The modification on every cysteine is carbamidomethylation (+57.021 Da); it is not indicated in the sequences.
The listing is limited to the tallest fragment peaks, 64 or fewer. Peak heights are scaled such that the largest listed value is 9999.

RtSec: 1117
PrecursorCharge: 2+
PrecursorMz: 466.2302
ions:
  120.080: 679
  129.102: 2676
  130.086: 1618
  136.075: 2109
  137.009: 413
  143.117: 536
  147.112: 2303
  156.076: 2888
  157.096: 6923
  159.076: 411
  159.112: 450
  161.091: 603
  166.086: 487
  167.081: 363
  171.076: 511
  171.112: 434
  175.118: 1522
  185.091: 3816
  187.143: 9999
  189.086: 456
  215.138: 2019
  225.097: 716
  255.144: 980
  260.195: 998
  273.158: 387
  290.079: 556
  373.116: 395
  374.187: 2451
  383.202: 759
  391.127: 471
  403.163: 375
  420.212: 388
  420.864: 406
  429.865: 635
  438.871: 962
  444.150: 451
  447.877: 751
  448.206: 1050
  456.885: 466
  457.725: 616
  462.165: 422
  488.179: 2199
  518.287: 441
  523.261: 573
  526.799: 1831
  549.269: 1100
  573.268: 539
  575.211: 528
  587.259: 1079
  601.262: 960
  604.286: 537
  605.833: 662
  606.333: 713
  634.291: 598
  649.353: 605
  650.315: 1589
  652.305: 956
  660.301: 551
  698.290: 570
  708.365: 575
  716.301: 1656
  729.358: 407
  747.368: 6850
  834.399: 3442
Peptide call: PSPTCEIK (0.99)
Modified residues: only the fixed ones
Calculated mass: 930.4481 Da
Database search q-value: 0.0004
Source protein: Titin (Ttn, A2ASS6)
Organism: Mus musculus
Observed mass: 930.446 Da
Marked peaks:
m/z 129.102: y1-H2O
m/z 130.086: y1-NH3
m/z 147.112: y1
m/z 157.096: a2
m/z 167.081: b2-H2O
m/z 185.091: b2
m/z 260.195: y2
m/z 373.116: int TCE-H2O
m/z 374.187: y6^2+
m/z 391.127: int TCE
m/z 403.163: int CEI
m/z 488.179: int PTCE
m/z 549.269: y4
m/z 601.262: int PTCEI
m/z 650.315: y5
m/z 729.358: y6-H2O
m/z 747.368: y6
m/z 834.399: y7

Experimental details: Sample organism: Mus musculus. Conditions of this sample: strain: C57BL/6J; material: quadriceps muscle; extract: multiplexed kinase inhibitor bead enrichment. The proteins had been digested by trypsin. The fragmentation method was HCD, and the measurements were made on Q Exactive HF.